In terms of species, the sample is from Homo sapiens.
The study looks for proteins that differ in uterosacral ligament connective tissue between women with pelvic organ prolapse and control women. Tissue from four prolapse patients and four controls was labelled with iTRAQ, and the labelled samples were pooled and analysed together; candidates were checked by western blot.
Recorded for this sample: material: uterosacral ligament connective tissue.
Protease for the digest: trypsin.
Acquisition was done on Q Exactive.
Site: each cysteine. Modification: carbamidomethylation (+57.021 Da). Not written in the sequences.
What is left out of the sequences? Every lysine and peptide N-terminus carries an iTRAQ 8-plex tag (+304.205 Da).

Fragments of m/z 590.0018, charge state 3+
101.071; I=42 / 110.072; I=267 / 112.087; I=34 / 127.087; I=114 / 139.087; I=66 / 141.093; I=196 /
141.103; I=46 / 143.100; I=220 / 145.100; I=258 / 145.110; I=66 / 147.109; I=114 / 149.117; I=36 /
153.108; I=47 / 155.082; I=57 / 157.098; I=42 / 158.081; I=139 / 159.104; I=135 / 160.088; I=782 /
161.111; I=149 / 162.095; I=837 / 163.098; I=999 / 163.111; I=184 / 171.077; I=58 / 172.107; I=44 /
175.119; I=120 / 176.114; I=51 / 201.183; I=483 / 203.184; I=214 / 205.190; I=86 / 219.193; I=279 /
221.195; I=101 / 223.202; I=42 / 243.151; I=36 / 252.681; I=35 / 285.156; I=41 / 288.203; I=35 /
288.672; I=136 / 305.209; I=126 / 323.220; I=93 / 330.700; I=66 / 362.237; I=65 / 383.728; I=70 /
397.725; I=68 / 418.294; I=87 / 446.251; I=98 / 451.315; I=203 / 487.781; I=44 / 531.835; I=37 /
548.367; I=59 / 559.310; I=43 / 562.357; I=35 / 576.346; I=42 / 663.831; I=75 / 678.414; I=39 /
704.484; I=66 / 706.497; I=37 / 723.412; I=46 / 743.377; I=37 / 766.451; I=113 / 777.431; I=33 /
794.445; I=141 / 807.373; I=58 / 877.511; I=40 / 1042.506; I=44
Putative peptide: RDFAPP[Oxidation]GQQK - low
Measured neutral mass: 1766.984 Da
Fragment ions: 101.071 -> Imm-Q, 112.087 -> Imm-R-NH3, 288.672 -> b2++, 397.725 -> b4++, 446.251 -> b5++, 451.315 -> y1, 487.781 -> y6++, 559.310 -> b2-NH3, 562.357 -> y2-NH3, 576.346 -> b2, 723.412 -> b3, 766.451 -> a4, 794.445 -> b4, 877.511 -> y5